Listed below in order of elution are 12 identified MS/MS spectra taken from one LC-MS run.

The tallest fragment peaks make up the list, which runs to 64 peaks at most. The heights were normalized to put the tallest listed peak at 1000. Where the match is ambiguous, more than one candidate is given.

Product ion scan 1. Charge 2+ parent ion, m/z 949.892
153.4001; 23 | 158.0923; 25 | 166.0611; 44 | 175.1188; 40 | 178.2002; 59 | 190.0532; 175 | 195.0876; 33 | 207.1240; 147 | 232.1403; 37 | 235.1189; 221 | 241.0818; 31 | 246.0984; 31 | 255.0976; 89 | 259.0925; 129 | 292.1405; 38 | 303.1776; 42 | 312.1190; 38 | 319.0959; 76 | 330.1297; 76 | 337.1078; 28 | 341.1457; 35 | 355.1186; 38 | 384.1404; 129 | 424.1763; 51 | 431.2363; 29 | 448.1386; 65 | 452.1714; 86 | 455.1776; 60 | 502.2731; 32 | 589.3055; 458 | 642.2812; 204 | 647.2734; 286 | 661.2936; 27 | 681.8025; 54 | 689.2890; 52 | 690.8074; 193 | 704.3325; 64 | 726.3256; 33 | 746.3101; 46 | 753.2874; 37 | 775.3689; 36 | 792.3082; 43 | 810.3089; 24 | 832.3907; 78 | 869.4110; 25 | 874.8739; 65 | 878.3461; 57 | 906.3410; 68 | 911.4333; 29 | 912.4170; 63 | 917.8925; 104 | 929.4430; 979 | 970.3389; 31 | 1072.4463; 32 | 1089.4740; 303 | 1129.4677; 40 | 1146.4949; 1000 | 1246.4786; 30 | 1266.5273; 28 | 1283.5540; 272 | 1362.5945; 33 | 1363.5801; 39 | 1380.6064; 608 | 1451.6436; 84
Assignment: (ac)-M(ox)EEAPHGC(cam)PGADSAQAGR
Reliability: 0.99
Not ruled out: -
Peaks accounted for: 158.0923 (y1-NH3), 175.1188 (y1), 190.0532 (b1), 195.0876 (HG internal), 207.1240 (PH-CO internal), 232.1403 (y2), 235.1189 (PH internal), 241.0818 (EE-H2O internal), 255.0976 (b2-CH4SO), 259.0925 (EE internal), 292.1405 (PHG internal), 303.1776 (y3), 312.1190 (EEA-H2O internal), 319.0959 (b2), 330.1297 (EEA internal), 341.1457 (PGAD internal), 355.1186 (HGC(cam) internal), 384.1404 (b3-CH4SO), 431.2363 (y4), 448.1386 (b3), 452.1714 (PHGC(cam) internal), 455.1776 (b4-CH4SO), 502.2731 (y5), 589.3055 (y6), 642.2812 (y13 2+), 681.8025 (y14-H2O 2+), 689.2890 (b6-CH4SO), 690.8074 (y14 2+), 704.3325 (y7), 726.3256 (y15 2+), 746.3101 (b7-CH4SO), 753.2874 (b6), 775.3689 (y8), 810.3089 (b7), 832.3907 (y9), 906.3410 (b8-CH4SO), 911.4333 (y10-H2O), 912.4170 (y10-NH3), 917.8925 (precursor-CH4SO 2+), 929.4430 (y10), 970.3389 (b8), 1072.4463 (y11-NH3), 1089.4740 (y11), 1129.4677 (y12-NH3), 1146.4949 (y12), 1246.4786 (b12-CH4SO), 1266.5273 (y13-NH3), 1283.5540 (y13), 1362.5945 (y14-H2O), 1363.5801 (y14-NH3), 1380.6064 (y14), 1451.6436 (y15)

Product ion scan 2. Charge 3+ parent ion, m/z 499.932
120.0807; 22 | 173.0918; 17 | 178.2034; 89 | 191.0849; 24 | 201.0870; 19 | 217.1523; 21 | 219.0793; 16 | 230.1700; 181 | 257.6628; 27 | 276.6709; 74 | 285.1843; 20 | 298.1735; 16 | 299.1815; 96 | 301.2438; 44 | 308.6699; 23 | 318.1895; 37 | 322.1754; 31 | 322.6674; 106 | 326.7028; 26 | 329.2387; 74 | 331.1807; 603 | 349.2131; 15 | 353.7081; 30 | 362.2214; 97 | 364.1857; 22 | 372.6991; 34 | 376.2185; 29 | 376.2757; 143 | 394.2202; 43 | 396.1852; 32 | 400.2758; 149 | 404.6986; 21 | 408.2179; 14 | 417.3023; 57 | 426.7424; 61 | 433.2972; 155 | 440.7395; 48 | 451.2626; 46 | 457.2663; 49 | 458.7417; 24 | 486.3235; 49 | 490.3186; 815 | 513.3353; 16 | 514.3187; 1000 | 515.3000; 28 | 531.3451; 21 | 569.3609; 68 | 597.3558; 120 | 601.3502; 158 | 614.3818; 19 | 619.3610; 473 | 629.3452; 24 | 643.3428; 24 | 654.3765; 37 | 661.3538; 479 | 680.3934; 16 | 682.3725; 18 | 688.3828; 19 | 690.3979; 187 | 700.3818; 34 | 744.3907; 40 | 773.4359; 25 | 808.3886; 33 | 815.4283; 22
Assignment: (tmt)-VANM(ox)M(ox)AEGGK(tmt)
Reliability: 0.99
Not ruled out: -
Peaks accounted for: 173.0918 (AE-CO internal), 191.0849 (M(ox)A-CO internal), 201.0870 (AE internal), 217.1523 (y2 2+), 219.0793 (M(ox)A internal), 230.1700 (whole tag), 301.2438 (a1), 329.2387 (b1), 376.2757 (y1), 400.2758 (b2), 433.2972 (y2), 486.3235 (a3), 490.3186 (y3), 514.3187 (b3), 597.3558 (b4-CH4SO), 601.3502 (y4-H2O), 619.3610 (y4), 643.3428 (b4-H2O), 661.3538 (b4), 690.3979 (y5), 744.3907 (b5-CH4SO), 773.4359 (y6-CH4SO), 808.3886 (b5), 815.4283 (b6-CH4SO)

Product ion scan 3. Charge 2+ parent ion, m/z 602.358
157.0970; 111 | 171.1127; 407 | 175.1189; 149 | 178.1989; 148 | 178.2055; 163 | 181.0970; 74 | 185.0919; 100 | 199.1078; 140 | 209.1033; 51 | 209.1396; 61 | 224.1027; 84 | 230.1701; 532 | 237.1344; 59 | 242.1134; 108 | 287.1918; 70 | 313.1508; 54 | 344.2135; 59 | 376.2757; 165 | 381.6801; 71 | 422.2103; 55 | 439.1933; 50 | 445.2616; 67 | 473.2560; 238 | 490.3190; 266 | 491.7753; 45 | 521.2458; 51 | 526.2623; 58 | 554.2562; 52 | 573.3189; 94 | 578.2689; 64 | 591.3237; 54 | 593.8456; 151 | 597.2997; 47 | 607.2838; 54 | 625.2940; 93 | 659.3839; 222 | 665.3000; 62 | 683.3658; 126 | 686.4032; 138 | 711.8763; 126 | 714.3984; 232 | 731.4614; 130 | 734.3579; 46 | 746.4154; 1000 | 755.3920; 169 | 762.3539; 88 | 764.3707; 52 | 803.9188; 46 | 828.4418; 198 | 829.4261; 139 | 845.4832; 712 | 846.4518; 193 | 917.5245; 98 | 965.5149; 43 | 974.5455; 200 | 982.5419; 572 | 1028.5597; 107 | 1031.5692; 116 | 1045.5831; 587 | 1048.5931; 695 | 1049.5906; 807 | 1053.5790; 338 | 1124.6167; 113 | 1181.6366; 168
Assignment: (tmt)-GGEQINK(tmt)
Reliability: 0.90
Not ruled out: -
Peaks accounted for: 230.1701 (whole tag), 287.1918 (b1), 344.2135 (b2), 376.2757 (y1), 445.2616 (a3), 473.2560 (b3), 490.3190 (y2), 593.8456 (precursor-NH3 2+), 686.4032 (a5), 714.3984 (b5), 731.4614 (y4), 828.4418 (b6), 917.5245 (y6)

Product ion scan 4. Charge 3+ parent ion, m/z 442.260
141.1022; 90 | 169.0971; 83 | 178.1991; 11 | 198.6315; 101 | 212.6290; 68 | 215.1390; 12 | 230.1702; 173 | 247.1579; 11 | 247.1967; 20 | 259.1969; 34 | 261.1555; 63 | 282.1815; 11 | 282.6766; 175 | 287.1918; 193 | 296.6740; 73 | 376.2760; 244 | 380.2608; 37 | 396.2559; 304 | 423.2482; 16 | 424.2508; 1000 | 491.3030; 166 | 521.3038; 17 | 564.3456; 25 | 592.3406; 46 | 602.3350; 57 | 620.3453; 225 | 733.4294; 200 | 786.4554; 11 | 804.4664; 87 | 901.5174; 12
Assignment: (tmt)-GHPALEDK(tmt)
Reliability: 0.99
Not ruled out: -
Peaks accounted for: 141.1022 (PA-CO internal), 169.0971 (PA internal), 212.6290 (b2 2+), 230.1702 (whole tag), 259.1969 (a1), 261.1555 (b3 2+), 282.1815 (PAL internal), 287.1918 (b1), 296.6740 (b4 2+), 376.2760 (y1), 396.2559 (a2), 424.2508 (b2), 491.3030 (y2), 521.3038 (b3), 564.3456 (a4), 592.3406 (b4), 602.3350 (y3-H2O), 620.3453 (y3), 733.4294 (y4), 786.4554 (y5-H2O), 804.4664 (y5), 901.5174 (y6)

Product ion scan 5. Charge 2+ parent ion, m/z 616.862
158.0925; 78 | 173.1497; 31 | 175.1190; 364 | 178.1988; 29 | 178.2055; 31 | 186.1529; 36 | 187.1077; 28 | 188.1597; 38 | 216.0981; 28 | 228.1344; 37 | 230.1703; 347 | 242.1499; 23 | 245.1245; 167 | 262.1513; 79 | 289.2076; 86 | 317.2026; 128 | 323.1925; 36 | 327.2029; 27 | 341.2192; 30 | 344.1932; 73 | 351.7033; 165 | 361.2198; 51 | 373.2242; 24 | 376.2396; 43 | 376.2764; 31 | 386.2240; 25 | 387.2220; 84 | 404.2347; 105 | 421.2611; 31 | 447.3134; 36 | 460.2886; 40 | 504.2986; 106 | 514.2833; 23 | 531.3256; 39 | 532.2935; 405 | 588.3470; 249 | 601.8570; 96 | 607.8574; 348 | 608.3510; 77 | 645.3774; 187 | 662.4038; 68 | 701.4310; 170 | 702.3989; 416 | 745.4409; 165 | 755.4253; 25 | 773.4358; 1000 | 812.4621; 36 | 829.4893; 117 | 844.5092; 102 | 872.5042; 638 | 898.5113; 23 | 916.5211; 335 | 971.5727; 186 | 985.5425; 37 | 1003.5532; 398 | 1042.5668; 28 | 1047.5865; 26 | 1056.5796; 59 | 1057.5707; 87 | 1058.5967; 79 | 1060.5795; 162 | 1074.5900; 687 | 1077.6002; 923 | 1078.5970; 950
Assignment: (tmt)-SSQIGAVVSR
Reliability: 0.99
Not ruled out: -
Peaks accounted for: 158.0925 (y1-NH3), 175.1190 (y1), 187.1077 (VS internal), 216.0981 (SQ internal), 228.1344 (GAV internal), 230.1703 (whole tag), 242.1499 (QI internal), 245.1245 (y2-NH3), 262.1513 (y2), 289.2076 (a1), 317.2026 (b1), 327.2029 (GAVV internal), 341.2192 (IGAV internal), 344.1932 (y3-NH3), 361.2198 (y3), 376.2396 (a2), 386.2240 (b2-H2O), 404.2347 (b2), 460.2886 (y4), 504.2986 (a3), 514.2833 (b3-H2O), 531.3256 (y5), 532.2935 (b3), 588.3470 (y6), 607.8574 (precursor-H2O 2+), 608.3510 (precursor-NH3 2+), 645.3774 (b4), 701.4310 (y7), 702.3989 (b5), 745.4409 (a6), 755.4253 (b6-H2O), 773.4358 (b6), 812.4621 (y8-NH3), 829.4893 (y8), 844.5092 (a7), 872.5042 (b7), 898.5113 (y9-H2O), 916.5211 (y9), 971.5727 (b8), 1058.5967 (b9)

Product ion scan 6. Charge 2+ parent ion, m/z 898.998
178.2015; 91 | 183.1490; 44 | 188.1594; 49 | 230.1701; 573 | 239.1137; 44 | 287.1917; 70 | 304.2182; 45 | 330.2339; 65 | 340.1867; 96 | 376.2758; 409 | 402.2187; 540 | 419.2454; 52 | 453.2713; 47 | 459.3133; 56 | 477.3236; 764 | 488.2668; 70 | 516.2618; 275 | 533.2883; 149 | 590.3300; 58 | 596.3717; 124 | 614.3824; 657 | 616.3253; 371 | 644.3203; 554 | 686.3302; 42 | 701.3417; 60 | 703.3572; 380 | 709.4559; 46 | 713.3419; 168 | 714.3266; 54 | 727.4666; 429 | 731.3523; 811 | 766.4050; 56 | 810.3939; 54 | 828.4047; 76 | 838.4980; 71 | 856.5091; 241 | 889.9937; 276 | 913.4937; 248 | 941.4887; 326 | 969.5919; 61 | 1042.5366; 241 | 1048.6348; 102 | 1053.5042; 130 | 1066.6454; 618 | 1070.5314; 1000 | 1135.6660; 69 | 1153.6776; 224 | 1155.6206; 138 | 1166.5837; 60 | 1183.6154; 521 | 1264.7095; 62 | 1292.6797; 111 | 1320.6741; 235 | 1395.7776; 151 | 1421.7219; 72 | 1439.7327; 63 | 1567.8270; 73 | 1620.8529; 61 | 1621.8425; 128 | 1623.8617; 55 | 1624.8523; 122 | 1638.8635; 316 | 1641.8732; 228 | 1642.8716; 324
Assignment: (tmt)-GDNQSPIELHTK(tmt)
Reliability: 0.99
Not ruled out: -
Peaks accounted for: 230.1701 (whole tag), 239.1137 (HT internal), 287.1917 (b1), 340.1867 (PIE internal), 376.2758 (y1), 402.2187 (b2), 453.2713 (PIEL internal), 459.3133 (y2-H2O), 477.3236 (y2), 488.2668 (a3), 516.2618 (b3), 590.3300 (PIELH internal), 596.3717 (y3-H2O), 614.3824 (y3), 616.3253 (a4), 644.3203 (b4), 703.3572 (a5), 709.4559 (y4-H2O), 713.3419 (b5-H2O), 714.3266 (b5-NH3), 727.4666 (y4), 731.3523 (b5), 810.3939 (b6-H2O), 828.4047 (b6), 838.4980 (y5-H2O), 856.5091 (y5), 889.9937 (precursor-H2O 2+), 913.4937 (a7), 941.4887 (b7), 969.5919 (y6), 1042.5366 (a8), 1048.6348 (y7-H2O), 1053.5042 (b8-NH3), 1066.6454 (y7), 1070.5314 (b8), 1135.6660 (y8-H2O), 1153.6776 (y8), 1155.6206 (a9), 1166.5837 (b9-NH3), 1183.6154 (b9), 1264.7095 (y9-NH3), 1292.6797 (a10), 1320.6741 (b10), 1395.7776 (y10), 1421.7219 (b11)

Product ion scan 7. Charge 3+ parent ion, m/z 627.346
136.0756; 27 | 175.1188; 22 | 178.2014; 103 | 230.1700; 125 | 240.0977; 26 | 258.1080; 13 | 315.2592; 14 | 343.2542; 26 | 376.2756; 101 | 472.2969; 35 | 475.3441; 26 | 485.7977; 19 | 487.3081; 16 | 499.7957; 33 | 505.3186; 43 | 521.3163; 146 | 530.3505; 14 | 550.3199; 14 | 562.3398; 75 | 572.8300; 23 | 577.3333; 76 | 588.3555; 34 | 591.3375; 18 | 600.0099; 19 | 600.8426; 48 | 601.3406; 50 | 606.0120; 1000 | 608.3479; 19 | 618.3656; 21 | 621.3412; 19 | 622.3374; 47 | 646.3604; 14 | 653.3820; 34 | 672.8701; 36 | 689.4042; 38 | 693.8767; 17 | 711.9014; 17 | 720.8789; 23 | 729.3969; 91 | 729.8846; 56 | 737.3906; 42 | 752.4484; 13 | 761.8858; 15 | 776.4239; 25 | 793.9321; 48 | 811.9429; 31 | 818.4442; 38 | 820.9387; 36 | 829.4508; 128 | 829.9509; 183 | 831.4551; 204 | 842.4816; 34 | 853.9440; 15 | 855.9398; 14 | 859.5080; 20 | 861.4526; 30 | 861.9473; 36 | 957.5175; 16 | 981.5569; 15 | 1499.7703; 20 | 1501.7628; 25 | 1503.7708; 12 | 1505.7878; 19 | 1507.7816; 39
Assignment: (tmt)-LEEQLRETM(ox)EK(tmt)
Reliability: 0.90
Not ruled out: -
Peaks accounted for: 230.1700 (whole tag), 315.2592 (a1), 343.2542 (b1), 376.2756 (y1), 472.2969 (b2), 487.3081 (y2-H2O), 499.7957 (b6 2+), 505.3186 (y2), 588.3555 (y3-CH4SO), 601.3406 (b3), 606.0120 (precursor-CH4SO 3+), 621.3412 (precursor-H2O 3+), 689.4042 (y4-CH4SO), 729.3969 (b4), 818.4442 (y5-CH4SO), 842.4816 (b5), 981.5569 (b6-NH3)

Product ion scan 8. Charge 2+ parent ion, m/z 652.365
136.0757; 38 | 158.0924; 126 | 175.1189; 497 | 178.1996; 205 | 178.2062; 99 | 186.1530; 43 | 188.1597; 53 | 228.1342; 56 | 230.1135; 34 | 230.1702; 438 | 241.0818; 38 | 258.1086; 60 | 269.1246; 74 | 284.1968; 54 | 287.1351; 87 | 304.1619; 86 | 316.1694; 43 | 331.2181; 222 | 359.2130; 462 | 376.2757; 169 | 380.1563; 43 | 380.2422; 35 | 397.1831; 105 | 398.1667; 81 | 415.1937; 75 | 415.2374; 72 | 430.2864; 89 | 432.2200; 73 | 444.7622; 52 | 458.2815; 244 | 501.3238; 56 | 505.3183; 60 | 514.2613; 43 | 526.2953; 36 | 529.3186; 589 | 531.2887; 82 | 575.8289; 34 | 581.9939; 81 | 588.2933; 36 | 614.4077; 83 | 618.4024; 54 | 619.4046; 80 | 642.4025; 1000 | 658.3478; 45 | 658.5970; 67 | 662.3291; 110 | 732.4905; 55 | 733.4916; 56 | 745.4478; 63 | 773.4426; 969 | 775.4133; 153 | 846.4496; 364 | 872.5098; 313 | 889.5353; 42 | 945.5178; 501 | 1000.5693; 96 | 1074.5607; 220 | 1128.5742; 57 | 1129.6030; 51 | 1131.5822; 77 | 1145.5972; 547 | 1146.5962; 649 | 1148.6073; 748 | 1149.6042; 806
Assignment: (tmt)-EVALMVQER
Reliability: 0.99
Not ruled out: -
Peaks accounted for: 158.0924 (y1-NH3), 175.1189 (y1), 228.1342 (VQ internal), 230.1135 (QE-CO internal), 230.1702 (whole tag), 258.1086 (QE internal), 284.1968 (VAL internal), 287.1351 (y2-NH3), 304.1619 (y2), 316.1694 (ALM internal), 331.2181 (a1), 359.2130 (b1), 415.1937 (y3-NH3), 415.2374 (VALM internal), 430.2864 (a2), 432.2200 (y3), 458.2815 (b2), 501.3238 (a3), 514.2613 (y4-NH3), 529.3186 (b3), 531.2887 (y4), 614.4077 (a4), 642.4025 (b4), 662.3291 (y5), 745.4478 (a5), 773.4426 (b5), 775.4133 (y6), 846.4496 (y7), 872.5098 (b6), 945.5178 (y8), 1000.5693 (b7), 1129.6030 (b8)

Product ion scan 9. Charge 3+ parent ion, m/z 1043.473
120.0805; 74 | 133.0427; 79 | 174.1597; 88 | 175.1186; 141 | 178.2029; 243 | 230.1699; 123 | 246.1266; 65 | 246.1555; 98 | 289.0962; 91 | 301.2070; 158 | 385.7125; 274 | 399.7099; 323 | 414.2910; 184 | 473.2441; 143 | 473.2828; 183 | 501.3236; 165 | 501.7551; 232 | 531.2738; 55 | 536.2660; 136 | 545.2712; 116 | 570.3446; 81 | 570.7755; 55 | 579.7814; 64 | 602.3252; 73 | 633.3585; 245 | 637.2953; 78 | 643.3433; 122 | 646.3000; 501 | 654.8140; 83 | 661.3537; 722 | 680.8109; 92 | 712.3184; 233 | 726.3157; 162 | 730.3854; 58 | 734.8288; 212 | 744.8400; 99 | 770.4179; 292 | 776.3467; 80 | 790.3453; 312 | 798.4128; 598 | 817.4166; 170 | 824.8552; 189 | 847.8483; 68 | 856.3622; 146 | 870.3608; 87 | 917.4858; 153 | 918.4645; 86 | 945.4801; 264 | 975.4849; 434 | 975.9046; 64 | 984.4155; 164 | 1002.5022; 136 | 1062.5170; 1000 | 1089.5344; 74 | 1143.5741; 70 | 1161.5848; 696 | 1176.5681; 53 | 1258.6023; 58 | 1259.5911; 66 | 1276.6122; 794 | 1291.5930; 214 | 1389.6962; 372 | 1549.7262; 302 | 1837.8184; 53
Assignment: (tmt)-AISC(cam)HFGSSDC(cam)QC(cam)IDVSGTSQENIAR
Reliability: 0.99
Not ruled out: -
Peaks accounted for: 120.0805 (F immonium), 133.0427 (C(cam) immonium), 175.1186 (y1), 230.1699 (whole tag), 246.1555 (y2), 289.0962 (C(cam)Q internal), 301.2070 (b1), 399.7099 (b5 2+), 414.2910 (b2), 473.2441 (b6 2+), 473.2828 (y4), 501.3236 (b3), 501.7551 (b7 2+), 536.2660 (b8-H2O 2+), 545.2712 (b8 2+), 579.7814 (b9-H2O 2+), 602.3252 (y5), 633.3585 (a4), 637.2953 (b10-H2O 2+), 643.3433 (b4-H2O), 646.3000 (b10 2+), 661.3537 (b4), 726.3157 (b11 2+), 730.3854 (y6), 770.4179 (a5), 790.3453 (b12 2+), 798.4128 (b5), 817.4166 (y7), 870.3608 (b13 2+), 917.4858 (a6), 918.4645 (y8), 945.4801 (b6), 975.4849 (y9), 975.9046 (b15-NH3 2+), 984.4155 (b15 2+), 1002.5022 (b7), 1062.5170 (y10), 1089.5344 (b8), 1143.5741 (y11-H2O), 1161.5848 (y11), 1176.5681 (b9), 1258.6023 (y12-H2O), 1259.5911 (y12-NH3), 1276.6122 (y12), 1291.5930 (b10), 1389.6962 (y13), 1549.7262 (y14), 1837.8184 (y16)

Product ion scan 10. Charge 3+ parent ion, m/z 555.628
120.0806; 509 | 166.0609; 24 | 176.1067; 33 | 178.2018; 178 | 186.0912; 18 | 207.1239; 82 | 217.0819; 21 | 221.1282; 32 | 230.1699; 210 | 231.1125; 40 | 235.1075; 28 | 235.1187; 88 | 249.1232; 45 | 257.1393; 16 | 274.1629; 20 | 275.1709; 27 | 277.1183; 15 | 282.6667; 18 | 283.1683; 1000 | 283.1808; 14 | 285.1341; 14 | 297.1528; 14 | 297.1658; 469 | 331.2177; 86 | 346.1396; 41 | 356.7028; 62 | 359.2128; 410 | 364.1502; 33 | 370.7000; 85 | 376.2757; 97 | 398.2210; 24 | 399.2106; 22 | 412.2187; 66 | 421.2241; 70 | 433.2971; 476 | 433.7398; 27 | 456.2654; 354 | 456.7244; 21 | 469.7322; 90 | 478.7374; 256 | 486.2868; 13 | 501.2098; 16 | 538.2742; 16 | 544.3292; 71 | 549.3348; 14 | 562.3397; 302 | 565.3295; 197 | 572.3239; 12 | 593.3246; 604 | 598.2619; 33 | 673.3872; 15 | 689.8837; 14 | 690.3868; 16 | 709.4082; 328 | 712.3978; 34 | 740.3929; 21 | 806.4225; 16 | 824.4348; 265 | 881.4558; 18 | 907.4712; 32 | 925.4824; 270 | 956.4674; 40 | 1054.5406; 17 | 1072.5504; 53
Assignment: (tmt)-EPHFTDFEGK(tmt)
Reliability: 0.99
Not ruled out: -
Peaks accounted for: 120.0806 (F immonium), 207.1239 (PH-CO internal), 217.0819 (TD internal), 221.1282 (FT-CO internal), 230.1699 (whole tag), 231.1125 (FT-H2O internal), 235.1187 (PH internal), 249.1232 (FT internal), 257.1393 (HF-CO internal), 277.1183 (FE internal), 285.1341 (HF internal), 297.1658 (b3 2+), 331.2177 (a1), 346.1396 (FTD-H2O internal), 359.2128 (b1), 364.1502 (FTD internal), 370.7000 (b4 2+), 376.2757 (y1), 412.2187 (b5-H2O 2+), 421.2241 (b5 2+), 433.2971 (y2), 456.2654 (b2), 469.7322 (b6-H2O 2+), 478.7374 (b6 2+), 501.2098 (HFTD internal), 544.3292 (y3-H2O), 562.3397 (y3), 565.3295 (a3), 593.3246 (b3), 598.2619 (PHFTD internal), 709.4082 (y4), 712.3978 (a4), 740.3929 (b4), 806.4225 (y5-H2O), 824.4348 (y5), 907.4712 (y6-H2O), 925.4824 (y6), 956.4674 (b6), 1054.5406 (y7-H2O), 1072.5504 (y7)

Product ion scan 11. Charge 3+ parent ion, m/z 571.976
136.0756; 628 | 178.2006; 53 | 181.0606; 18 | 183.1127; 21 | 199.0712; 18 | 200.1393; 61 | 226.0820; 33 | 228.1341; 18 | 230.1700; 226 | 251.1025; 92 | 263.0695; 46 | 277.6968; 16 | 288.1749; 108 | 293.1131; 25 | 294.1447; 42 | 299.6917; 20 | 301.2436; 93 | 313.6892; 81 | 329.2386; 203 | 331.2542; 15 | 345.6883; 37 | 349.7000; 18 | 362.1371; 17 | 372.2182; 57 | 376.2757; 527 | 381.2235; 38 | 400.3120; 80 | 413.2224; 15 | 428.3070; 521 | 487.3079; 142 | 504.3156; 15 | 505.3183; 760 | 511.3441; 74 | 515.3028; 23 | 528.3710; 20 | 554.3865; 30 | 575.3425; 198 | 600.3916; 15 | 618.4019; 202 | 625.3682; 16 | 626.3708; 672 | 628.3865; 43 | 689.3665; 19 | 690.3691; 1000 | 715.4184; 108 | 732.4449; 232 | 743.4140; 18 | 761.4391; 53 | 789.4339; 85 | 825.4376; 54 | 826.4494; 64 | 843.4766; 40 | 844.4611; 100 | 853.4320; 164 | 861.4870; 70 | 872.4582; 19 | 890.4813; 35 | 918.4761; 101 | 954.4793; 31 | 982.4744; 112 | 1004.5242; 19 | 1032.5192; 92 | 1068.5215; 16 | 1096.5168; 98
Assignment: (tmt)-VVM(ox)DYENLEK(tmt)
Reliability: 0.99
Not ruled out: -
Peaks accounted for: 136.0756 (Y immonium), 200.1393 (NL-CO internal), 228.1341 (NL internal), 230.1700 (whole tag), 263.0695 (M(ox)D internal), 293.1131 (YE internal), 301.2436 (a1), 329.2386 (b1), 362.1371 (VM(ox)D internal), 376.2757 (y1), 400.3120 (a2), 428.3070 (b2), 487.3079 (y2-H2O), 505.3183 (y2), 511.3441 (b3-CH4SO), 575.3425 (b3), 600.3916 (y3-H2O), 618.4019 (y3), 626.3708 (b4-CH4SO), 690.3691 (b4), 715.4184 (y4-NH3), 732.4449 (y4), 789.4339 (b5-CH4SO), 825.4376 (a5), 843.4766 (y5-H2O), 844.4611 (y5-NH3), 853.4320 (b5), 861.4870 (y5), 918.4761 (b6-CH4SO), 954.4793 (a6), 982.4744 (b6), 1032.5192 (b7-CH4SO), 1068.5215 (a7), 1096.5168 (b7)

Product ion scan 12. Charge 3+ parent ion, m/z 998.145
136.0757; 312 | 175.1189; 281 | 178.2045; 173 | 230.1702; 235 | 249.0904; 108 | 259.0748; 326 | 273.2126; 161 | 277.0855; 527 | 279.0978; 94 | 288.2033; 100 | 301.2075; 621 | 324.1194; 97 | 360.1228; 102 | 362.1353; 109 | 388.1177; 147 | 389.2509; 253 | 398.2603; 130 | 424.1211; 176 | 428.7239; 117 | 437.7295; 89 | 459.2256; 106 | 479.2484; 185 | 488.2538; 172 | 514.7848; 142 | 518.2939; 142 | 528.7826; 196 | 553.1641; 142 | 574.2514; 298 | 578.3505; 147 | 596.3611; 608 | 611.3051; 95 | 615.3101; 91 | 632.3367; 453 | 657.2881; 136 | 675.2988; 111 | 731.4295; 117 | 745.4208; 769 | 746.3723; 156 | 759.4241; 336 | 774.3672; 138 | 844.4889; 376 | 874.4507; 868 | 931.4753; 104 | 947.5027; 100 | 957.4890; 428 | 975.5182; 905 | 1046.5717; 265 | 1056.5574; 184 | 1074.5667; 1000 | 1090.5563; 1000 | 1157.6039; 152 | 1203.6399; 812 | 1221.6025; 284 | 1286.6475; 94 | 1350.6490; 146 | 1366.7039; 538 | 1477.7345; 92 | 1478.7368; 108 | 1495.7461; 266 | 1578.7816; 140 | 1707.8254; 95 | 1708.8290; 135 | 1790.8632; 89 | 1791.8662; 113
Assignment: (tmt)-APPTYDTVM(ox)EM(ox)EYLDMVLNETLR
Reliability: 0.99
Not ruled out: -
Peaks accounted for: 136.0757 (Y immonium), 175.1189 (y1), 230.1702 (whole tag), 249.0904 (M(ox)E-CO internal), 259.0748 (M(ox)E-H2O internal), 273.2126 (a1), 277.0855 (M(ox)E internal), 279.0978 (YD internal), 288.2033 (y2), 301.2075 (b1), 389.2509 (y3), 398.2603 (b2), 424.1211 (M(ox)EM(ox) internal), 459.2256 (PPTY internal), 518.2939 (y4), 553.1641 (M(ox)EM(ox)E internal), 574.2514 (PPTYD internal), 578.3505 (b4-H2O), 596.3611 (b4), 615.3101 (y5-NH3), 632.3367 (y5), 675.2988 (PPTYDT internal), 731.4295 (a5), 745.4208 (y6), 759.4241 (b5), 844.4889 (y7), 874.4507 (b6), 957.4890 (b7-H2O), 1046.5717 (a8), 1056.5574 (b8-H2O), 1074.5667 (b8), 1090.5563 (y9), 1157.6039 (b9-CH4SO), 1203.6399 (y10), 1221.6025 (b9), 1286.6475 (b10-CH4SO), 1350.6490 (b10), 1366.7039 (y11), 1477.7345 (y12-H2O), 1478.7368 (y12-H2O iso1), 1495.7461 (y12), 1578.7816 (y13-CH4SO), 1707.8254 (y14-CH4SO), 1708.8290 (y14-CH4SO iso1)

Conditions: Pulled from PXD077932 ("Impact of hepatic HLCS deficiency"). Organism of origin: Mus musculus. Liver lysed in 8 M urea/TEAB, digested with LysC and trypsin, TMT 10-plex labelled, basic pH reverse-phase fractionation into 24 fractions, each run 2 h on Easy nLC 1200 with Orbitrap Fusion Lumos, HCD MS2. Sample conditions: run type: fraction series; material: liver; genotype: Hlcs floxed; time: 24 h fasted; tmt mix: eGFP-injected control and iCre-injected Hlcs liver knockout; fraction: 15. The sample was digested using trypsin. Setup: Orbitrap Fusion Lumos, HCD.